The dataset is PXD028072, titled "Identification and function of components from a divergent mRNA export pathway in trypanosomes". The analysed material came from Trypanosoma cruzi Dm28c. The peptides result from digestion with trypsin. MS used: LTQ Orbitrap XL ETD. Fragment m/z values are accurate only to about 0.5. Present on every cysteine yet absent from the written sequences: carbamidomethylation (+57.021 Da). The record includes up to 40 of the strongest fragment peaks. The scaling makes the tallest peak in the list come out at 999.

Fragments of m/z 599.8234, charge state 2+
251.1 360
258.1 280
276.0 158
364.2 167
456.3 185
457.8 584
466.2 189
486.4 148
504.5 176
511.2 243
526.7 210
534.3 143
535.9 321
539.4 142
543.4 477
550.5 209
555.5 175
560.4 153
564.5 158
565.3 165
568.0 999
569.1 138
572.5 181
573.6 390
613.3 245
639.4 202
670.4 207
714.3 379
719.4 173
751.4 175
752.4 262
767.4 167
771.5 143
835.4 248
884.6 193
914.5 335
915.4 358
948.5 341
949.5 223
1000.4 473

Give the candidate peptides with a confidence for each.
{"LHLM[Oxidation]QYLHK": "near certain, 99%"}

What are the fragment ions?
ion	m/z
y4	560.4
y6 +M[Oxidation]Q	835.4
y7 +L	948.5
y8^2 +H	543.4
b2 +LH	251.1
b3 +L	364.2
b4 +M[Oxidation]	511.2
b5 +Q	639.4
b7 +YL	915.4
b8^2 +H	526.7
y5-H2O	670.4
y7 13C	949.5

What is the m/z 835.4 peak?
You are looking at y6 at m/z 835.4, which corresponds to the last 6 residues (MQYLHK), charge 1+.

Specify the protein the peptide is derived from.
Flagellar attachment zone protein 1 conserved domain-containing protein (TCDM_05004, V5AZQ0), residues 462 to 470.

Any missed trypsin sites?
None were missed.